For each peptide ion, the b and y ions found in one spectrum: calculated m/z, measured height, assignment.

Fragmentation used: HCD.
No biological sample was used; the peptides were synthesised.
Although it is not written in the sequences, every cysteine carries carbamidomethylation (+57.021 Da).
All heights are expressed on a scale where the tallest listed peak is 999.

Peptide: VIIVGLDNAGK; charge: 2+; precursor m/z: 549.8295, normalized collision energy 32
- (147.1128, 9) y1
- (204.1343, 49) y2
- (213.1598, 999) b2
- (275.1714, 58) y3
- (326.2438, 283) b3
- (387.2112, 20) y8^2
- (389.2143, 138) y4
- (425.3122, 16) b4
- (443.7533, 10) y9^2
- (482.3337, 9) b5
- (504.2412, 136) y5
- (617.3253, 84) y6
- (674.3468, 939) y7
- (773.4152, 675) y8
- (886.4993, 695) y9
- (999.5833, 29) y10

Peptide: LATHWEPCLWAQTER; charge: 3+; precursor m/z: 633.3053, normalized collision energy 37
- (175.1190, 277) y1
- (185.1284, 48) b2
- (405.2092, 218) y3
- (423.2350, 171) b4
- (498.2238, 59) b8^2
- (533.2678, 388) y4
- (604.3049, 999) y5
- (609.3143, 323) b5
- (738.3569, 708) b6
- (790.3842, 915) y6
- (903.4683, 268) y7
- (995.4404, 140) b8
- (1063.4989, 53) y8
- (1108.5244, 55) b9

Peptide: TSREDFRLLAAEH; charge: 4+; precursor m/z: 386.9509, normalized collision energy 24
- (156.0768, 191) y1
- (214.1004, 29) y4^2
- (285.1194, 17) y2
- (356.1565, 64) y3
- (427.1936, 101) y4
- (446.7172, 53) b7^2
- (452.9055, 93) y11^3
- (478.7693, 310) y8^2
- (481.9161, 999) y12^3
- (503.2592, 60) b8^2
- (536.2827, 15) y9^2
- (559.8013, 63) b9^2
- (595.3198, 36) b10^2
- (630.8384, 38) b11^2

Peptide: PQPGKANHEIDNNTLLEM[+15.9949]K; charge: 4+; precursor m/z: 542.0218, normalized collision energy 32
- (147.1128, 167) y1
- (226.1186, 999) b2
- (268.6411, 27) y4^2
- (294.1482, 277) y2
- (375.7069, 25) y6^2
- (396.5316, 31) b11^3
- (423.1908, 172) y3
- (434.5460, 34) b12^3
- (472.5602, 96) b13^3
- (480.2383, 96) b9^2
- (489.7499, 34) y8^2
- (506.2428, 71) b14^3
- (536.2748, 844) y4
- (536.7803, 41) b10^2
- (594.2938, 105) b11^2
- (647.3229, 43) y17^3
- (649.3589, 459) y5
- (651.3153, 237) b12^2
- (708.3367, 196) b13^2
- (736.8561, 61) y12^2
- (758.8606, 89) b14^2

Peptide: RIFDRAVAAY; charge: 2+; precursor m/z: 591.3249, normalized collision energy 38
- (182.0812, 965) y1
- (253.1183, 442) y2
- (270.1924, 93) b2
- (324.1554, 33) y3
- (344.6981, 548) b5^2
- (380.2166, 183) b6^2
- (417.2609, 154) b3
- (429.7509, 243) b7^2
- (465.2694, 358) b8^2
- (500.7880, 199) b9^2
- (532.2878, 999) b4
- (650.3621, 727) y6
- (688.3889, 15) b5
- (759.4260, 11) b6
- (765.3890, 97) y7
- (858.4944, 10) b7
- (929.5316, 18) b8
- (1025.5415, 346) y9

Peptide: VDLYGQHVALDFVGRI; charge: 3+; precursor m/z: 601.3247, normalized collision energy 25
- (132.1019, 60) y1
- (215.1026, 177) b2
- (328.1867, 142) b3
- (345.2245, 93) y3
- (407.1981, 31) b7^2
- (444.2929, 100) y4
- (456.7323, 64) b8^2
- (491.2500, 31) b4
- (492.2509, 70) b9^2
- (495.2926, 25) y9^2
- (548.7929, 33) b10^2
- (563.8220, 67) y10^2
- (591.3613, 146) y5
- (606.3064, 124) b11^2
- (656.3621, 374) y12^2
- (679.8406, 23) b12^2
- (706.3882, 173) y6
- (729.3748, 56) b13^2
- (737.8937, 932) y13^2
- (794.4357, 356) y14^2
- (813.3890, 70) b7
- (819.4723, 123) y7
- (851.9492, 999) y15^2
- (890.5094, 196) y8
- (983.4945, 32) b9
- (989.5778, 70) y9
- (1211.6055, 23) b11

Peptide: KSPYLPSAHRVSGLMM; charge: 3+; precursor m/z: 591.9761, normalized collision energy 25
- (150.0583, 431) y1
- (216.1343, 92) b2
- (281.0988, 215) y2
- (313.1870, 6) b3
- (465.7361, 18) y8^2
- (476.2504, 14) b4
- (538.2364, 13) y5
- (569.3118, 32) b10^2
- (589.3344, 56) b5
- (593.2970, 121) y11^2
- (618.8460, 22) b11^2
- (637.3048, 14) y6
- (649.8391, 32) y12^2
- (662.3621, 38) b12^2
- (690.8727, 85) b13^2
- (731.3707, 27) y13^2
- (747.4148, 999) b14^2
- (779.8971, 496) y14^2
- (793.4059, 28) y7
- (812.9351, 704) b15^2
- (823.4131, 301) y15^2
- (844.4564, 12) b8
- (930.4648, 33) y8
- (1001.5019, 11) y9
- (1088.5339, 11) y10
- (1185.5867, 57) y11
- (1298.6708, 8) y12

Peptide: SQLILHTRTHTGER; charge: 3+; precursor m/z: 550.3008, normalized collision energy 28
- (175.1190, 28) y1
- (216.0979, 403) b2
- (300.1484, 6) y5^2
- (329.1819, 193) b3
- (361.1830, 6) y3
- (428.7228, 23) y7^2
- (442.2660, 45) b4
- (462.2307, 16) y4
- (475.2825, 9) b8^2
- (479.2467, 100) y8^2
- (547.7761, 287) y9^2
- (555.3501, 11) b5
- (594.3358, 5) b10^2
- (599.2896, 14) y5
- (604.3182, 505) y10^2
- (660.8602, 552) y11^2
- (692.4090, 11) b6
- (700.3373, 11) y6
- (717.4022, 999) y12^2
- (737.8917, 22) b13^2

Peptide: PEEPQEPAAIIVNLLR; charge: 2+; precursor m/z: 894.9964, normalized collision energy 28
- (175.1190, 54) y1
- (227.1026, 284) b2
- (288.2030, 23) y2
- (356.1452, 689) b3
- (401.2871, 22) y3
- (453.1980, 33) b4
- (515.3300, 82) y4
- (540.3504, 41) y10^2
- (581.2566, 118) b5
- (604.8717, 14) y11^2
- (614.3984, 106) y5
- (668.9010, 13) y12^2
- (710.2991, 528) b6
- (717.4274, 734) y13^2
- (727.4825, 162) y6
- (781.9487, 123) y14^2
- (807.3519, 15) b7
- (840.5665, 110) y7
- (878.3890, 15) b8
- (911.6036, 78) y8
- (949.4261, 31) b9
- (982.6407, 41) y9
- (1079.6935, 999) y10
- (1175.5942, 21) b11
- (1208.7361, 159) y11
- (1336.7947, 54) y12
- (1433.8475, 405) y13
- (1562.8900, 38) y14

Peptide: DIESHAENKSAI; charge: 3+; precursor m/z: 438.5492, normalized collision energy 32
- (132.1019, 999) y1
- (203.1390, 153) y2
- (229.1183, 271) b2
- (418.2660, 70) y4
- (435.2274, 409) y8^2
- (478.7434, 211) y9^2
- (532.3090, 67) y5
- (543.2647, 441) y10^2
- (661.3515, 71) y6
- (732.3887, 196) y7

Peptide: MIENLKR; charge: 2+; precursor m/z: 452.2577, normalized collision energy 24
- (175.1190, 83) y1
- (245.1318, 258) b2
- (265.6741, 7) y4^2
- (303.2139, 42) y2
- (330.1954, 101) y5^2
- (374.1744, 44) b3
- (386.7374, 227) y6^2
- (416.2980, 37) y3
- (488.2173, 23) b4
- (530.3409, 183) y4
- (601.3014, 19) b5
- (659.3835, 999) y5
- (729.3964, 3) b6
- (772.4676, 211) y6